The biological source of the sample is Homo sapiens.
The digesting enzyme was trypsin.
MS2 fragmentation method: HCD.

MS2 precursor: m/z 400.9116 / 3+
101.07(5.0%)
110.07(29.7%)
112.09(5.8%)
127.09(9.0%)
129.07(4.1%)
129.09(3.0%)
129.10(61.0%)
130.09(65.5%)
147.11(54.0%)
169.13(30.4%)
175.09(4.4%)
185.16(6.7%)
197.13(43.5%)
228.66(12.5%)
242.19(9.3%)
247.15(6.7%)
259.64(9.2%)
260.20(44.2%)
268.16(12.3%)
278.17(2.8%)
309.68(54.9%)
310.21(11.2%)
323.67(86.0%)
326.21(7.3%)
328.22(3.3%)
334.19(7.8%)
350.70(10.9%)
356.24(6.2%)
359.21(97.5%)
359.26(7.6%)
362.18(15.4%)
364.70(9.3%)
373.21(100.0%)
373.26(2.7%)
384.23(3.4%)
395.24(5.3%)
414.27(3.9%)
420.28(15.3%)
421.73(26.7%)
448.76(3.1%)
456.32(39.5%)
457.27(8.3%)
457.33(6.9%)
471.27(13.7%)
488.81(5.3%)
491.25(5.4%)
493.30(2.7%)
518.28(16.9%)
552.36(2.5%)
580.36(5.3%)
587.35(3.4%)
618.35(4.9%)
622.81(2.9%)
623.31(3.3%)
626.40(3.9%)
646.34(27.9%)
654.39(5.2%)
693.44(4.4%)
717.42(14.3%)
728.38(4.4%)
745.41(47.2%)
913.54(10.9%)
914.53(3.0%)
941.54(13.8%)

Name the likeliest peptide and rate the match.
  [Gln->pyro-Glu]-QIHRQVPVLK | 99%

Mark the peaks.
101.07 imm Q
110.07 imm H
112.09 imm R-NH3
129.10 y1-H2O
130.09 y1-NH3
147.11 y1
197.13 a2
228.66 y4++
242.19 y2-H2O
259.64 b4++
260.20 y2
310.21 PVL internal
323.67 b5++
326.21 y8+++
334.19 a3
359.26 y3
362.18 b3
364.70 b6-NH3++
373.21 b6++
384.23 RQV internal
395.24 prec-NH3+++
420.28 y7++
421.73 b7++
456.32 y4
471.27 b8++
488.81 y8++
518.28 b4
618.35 a5
646.34 b5
717.42 a6
728.38 b6-NH3
745.41 b6
913.54 a8
941.54 b8